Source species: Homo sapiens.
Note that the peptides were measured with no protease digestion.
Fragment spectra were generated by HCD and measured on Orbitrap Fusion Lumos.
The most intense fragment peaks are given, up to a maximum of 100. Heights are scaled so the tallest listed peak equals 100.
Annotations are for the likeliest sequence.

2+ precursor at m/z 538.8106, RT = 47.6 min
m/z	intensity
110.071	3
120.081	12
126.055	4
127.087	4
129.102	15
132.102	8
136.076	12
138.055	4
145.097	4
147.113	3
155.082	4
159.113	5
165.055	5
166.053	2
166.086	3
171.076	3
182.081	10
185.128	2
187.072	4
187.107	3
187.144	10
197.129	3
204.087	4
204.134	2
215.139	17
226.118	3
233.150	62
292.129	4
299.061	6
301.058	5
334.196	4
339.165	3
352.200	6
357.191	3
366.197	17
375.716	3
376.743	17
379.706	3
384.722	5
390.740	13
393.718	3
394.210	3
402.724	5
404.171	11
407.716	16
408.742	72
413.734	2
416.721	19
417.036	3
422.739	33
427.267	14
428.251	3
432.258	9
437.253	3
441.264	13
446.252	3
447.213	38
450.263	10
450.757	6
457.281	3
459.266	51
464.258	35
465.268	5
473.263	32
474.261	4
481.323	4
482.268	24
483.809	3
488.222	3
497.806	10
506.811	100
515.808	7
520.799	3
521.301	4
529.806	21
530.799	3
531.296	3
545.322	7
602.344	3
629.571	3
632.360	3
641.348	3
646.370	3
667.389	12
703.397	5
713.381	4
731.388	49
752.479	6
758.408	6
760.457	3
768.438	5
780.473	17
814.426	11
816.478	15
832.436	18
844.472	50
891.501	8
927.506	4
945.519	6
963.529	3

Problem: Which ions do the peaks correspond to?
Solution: y_1+ +L (132.102), y_2+ +T (233.150), b_4+ (545.322), b_5+ +G (602.344), b_6+ +E (731.388), b_6++ (366.197), b_7+ +I (844.472), b_7++ (422.739), b_8+ +T (945.519), b_8++ (473.263), y_2-H2O+ (215.139), b_4-CH4SO+ (481.323), b_6-CH4SO+ (667.389), b_6-H2O+ (713.381), b_6-H2O++ (357.191), b_7-CH4SO+ (780.473), b_7-H2O++ (413.734), b_8-H2O+ (927.506), b_8-H2O++ (464.258), a_6+ (703.397), a_7+ (816.478), precursor-CH4SO++ (506.811), precursor-H2O++ (529.806), internal-KGEI (428.251)

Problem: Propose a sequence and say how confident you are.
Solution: RLM[Oxidation]KGEITL, very strong